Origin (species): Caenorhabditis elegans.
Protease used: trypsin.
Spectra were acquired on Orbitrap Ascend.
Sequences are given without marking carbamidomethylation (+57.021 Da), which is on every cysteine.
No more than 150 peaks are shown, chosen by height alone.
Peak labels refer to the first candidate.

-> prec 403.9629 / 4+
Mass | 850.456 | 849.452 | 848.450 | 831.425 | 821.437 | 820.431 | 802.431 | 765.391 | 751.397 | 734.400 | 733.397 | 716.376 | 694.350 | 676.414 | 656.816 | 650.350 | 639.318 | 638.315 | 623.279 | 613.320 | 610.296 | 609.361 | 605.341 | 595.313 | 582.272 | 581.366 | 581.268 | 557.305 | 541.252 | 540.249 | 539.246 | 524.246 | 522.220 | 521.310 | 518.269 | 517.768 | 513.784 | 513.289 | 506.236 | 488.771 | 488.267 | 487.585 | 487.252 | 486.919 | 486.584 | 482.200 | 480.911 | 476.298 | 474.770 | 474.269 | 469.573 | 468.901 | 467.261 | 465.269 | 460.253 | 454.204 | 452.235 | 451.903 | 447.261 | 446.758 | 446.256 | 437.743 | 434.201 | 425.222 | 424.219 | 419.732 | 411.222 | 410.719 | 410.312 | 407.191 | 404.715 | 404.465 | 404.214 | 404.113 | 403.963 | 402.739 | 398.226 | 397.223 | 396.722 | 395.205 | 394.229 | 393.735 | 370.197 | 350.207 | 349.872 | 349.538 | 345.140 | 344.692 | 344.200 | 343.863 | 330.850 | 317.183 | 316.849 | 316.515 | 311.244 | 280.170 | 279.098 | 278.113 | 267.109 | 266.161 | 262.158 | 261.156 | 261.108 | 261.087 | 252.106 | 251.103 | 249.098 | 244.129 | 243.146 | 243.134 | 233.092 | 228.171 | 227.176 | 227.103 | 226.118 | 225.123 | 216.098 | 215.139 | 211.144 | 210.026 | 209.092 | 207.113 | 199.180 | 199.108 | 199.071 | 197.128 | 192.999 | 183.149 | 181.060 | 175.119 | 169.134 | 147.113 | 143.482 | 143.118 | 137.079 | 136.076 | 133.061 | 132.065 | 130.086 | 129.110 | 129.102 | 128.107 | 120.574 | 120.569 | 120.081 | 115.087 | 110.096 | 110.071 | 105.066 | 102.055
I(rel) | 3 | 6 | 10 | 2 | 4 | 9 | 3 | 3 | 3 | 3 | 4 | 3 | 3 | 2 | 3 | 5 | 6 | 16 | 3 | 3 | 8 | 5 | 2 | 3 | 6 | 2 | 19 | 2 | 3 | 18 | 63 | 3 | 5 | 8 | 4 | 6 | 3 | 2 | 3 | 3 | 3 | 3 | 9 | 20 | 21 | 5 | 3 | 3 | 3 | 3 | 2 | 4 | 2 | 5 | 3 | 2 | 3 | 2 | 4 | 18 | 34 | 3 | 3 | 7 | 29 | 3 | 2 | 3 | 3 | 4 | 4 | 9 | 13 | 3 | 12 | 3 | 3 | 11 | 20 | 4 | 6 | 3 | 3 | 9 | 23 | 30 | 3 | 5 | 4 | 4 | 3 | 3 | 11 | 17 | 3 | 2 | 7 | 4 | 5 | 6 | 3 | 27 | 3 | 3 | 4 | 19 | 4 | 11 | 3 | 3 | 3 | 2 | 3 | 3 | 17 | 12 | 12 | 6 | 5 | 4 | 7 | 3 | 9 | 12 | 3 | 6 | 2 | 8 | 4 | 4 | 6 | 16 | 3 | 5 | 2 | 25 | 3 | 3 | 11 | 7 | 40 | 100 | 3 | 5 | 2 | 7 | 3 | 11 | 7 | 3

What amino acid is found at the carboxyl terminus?
K = lysine.

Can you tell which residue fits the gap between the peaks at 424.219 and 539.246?
The residue matching the gap of 115.027 is aspartate (D), residue mass 115.027.

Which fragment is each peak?
147.113 is y1 +K; 261.156 is y2 +N; 424.219 is y3 +Y; 539.246 is y4 +D; 638.315 is y5 +V; 751.397 is y6 +L; 848.450 is y7 +P; 488.771 is y8^2 +K; 557.305 is y9^2 +H; 486.584 is y12^3 +SQE; 243.134 is b2 +(ac)-LS; 765.391 is b6; 488.267 is b8^2 +PL; 595.313 is b10^2 +VD; 129.102 is y1-H2O; 130.086 is y1-NH3; 243.146 is y2-H2O; 244.129 is y2-NH3; 407.191 is y3-NH3; 522.220 is y4-NH3; 831.425 is y7-NH3; 613.320 is y10-NH3^2; 225.123 is b2-H2O; 128.107 is a1; 215.139 is a2; 403.963 is prec^4; 183.149 is int(PL-CO); 211.144 is int(PL); 216.098 is int(SQ); 249.098 is int(EH-H2O); 251.103 is int(DY-CO); 266.161 is int(HK); 267.109 is int(EH); 278.113 is int(YN); 279.098 is int(DY); 345.140 is int(SQE); 395.205 is int(EHK); 476.298 is int(HKPL); 482.200 is int(SQEH); 102.055 is E immonium; 110.071 is H immonium; 136.076 is Y immonium; 129.110 is a1 13C; 137.079 is Y immonium 13C; 252.106 is int(DY-CO) 13C; 262.158 is y2 13C; 404.214 is prec^4 13C; 404.465 is prec^4 13C2; 404.715 is prec^4 13C3; 425.222 is y3 13C; 486.919 is y12^3 13C; 487.252 is y12^3 13C2; 487.585 is y12^3 13C3; 540.249 is y4 13C; 541.252 is y4 13C2; 639.318 is y5 13C; 849.452 is y7 13C; 850.456 is y7 13C2

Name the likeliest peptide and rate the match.
(ac)-LSQEHKPLVDYNK, probability 0.90

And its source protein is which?
Zinc finger protein sdc-3 (sdc-3, P34706), residues 1880 to 1892.

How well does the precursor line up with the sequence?
A theoretical m/z of 403.9637 puts the error at -2.0 ppm.